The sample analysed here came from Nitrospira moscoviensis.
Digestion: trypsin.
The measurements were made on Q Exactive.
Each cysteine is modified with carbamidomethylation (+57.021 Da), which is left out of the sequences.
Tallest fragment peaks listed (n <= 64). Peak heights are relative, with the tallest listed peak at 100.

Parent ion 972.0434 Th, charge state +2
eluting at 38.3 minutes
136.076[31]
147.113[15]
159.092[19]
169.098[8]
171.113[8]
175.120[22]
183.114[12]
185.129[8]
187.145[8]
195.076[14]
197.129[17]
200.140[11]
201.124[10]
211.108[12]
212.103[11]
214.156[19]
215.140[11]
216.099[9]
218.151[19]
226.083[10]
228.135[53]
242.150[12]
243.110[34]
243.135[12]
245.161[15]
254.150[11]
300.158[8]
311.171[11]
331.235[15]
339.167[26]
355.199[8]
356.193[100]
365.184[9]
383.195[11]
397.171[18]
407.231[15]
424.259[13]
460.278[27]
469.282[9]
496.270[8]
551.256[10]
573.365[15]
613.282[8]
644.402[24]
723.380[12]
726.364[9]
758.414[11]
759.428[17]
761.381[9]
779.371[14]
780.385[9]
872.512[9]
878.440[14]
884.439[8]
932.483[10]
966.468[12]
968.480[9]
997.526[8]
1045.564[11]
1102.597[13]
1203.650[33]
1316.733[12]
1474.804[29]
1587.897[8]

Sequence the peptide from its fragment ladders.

The precursor ion at m/z 972.0434 carries charge 2+, so its neutral mass is 1942.072 Da.

y ladder as read from the C-terminus, with water plus a proton (19.018) as the base:
y1 147.113: +128.095 = K
y2 218.151: +71.038 = A
y3 331.235: +113.084 = L/I
y4 460.278: +129.043 = E
y5 573.365: +113.087 = L/I
y6 644.402: +71.037 = A
y7 759.428: +115.026 = D
y8 872.512: +113.084 = L/I
y10 1102.597: +230.085 = perhaps E + T (order unknown)
y11 1203.650: +101.053 = T
y12 1316.733: +113.083 = L/I
y14 1474.804: +158.071 = perhaps A + S, or G + T (order unknown)
y15 1587.897: +113.093 = L/I
MH+ minus the last y ion: 355.18 = a stretch of undetermined residues

b fragments, read from the N-terminus, starting with one proton (1.007):
b2 228.135: +227.128 = perhaps A + R, or L/I + N, or Q + V (order unknown)
b3 356.193: +128.058 = Q
b4 469.282: +113.089 = L/I

Reading, N- to C-terminus: [gap 227.128]QL[gap 158.071]LT[gap 230.085]LDALELAK (unresolved stretches are given as masses). Mass does not tell L from I, so L stands for either.

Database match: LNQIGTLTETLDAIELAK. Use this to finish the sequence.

The gap of 227.128 is LN, calculated 227.127.
The gap of 158.071 is GT, calculated 158.069.
The gap of 230.085 is ET, calculated 230.090.
The whole peptide comes to 1942.062 Da, against 1942.072 measured.

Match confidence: high, 99%
Peak annotations: [(147.113, "y1"), (171.113, "int. IG"), (185.129, "int. AI"), (187.145, "int. TL-28"), (197.129, "int. TL-18"), (200.140, "a2"), (201.124, "y2-17"), (211.108, "b2-17"), (214.156, "int. QI-28"), (215.140, "int. TL"), (218.151, "y2"), (228.135, "b2"), (242.150, "int. QI"), (243.110, "int. NQ"), (243.135, "int. IE"), (300.158, "int. LDA"), (331.235, "y3"), (339.167, "b3-17"), (356.193, "b3"), (460.278, "y4"), (469.282, "b4"), (573.365, "y5"), (644.402, "y6"), (759.428, "y7"), (872.512, "y8"), (1102.597, "y10"), (1203.650, "y11"), (1316.733, "y12"), (1474.804, "y14"), (1587.897, "y15")]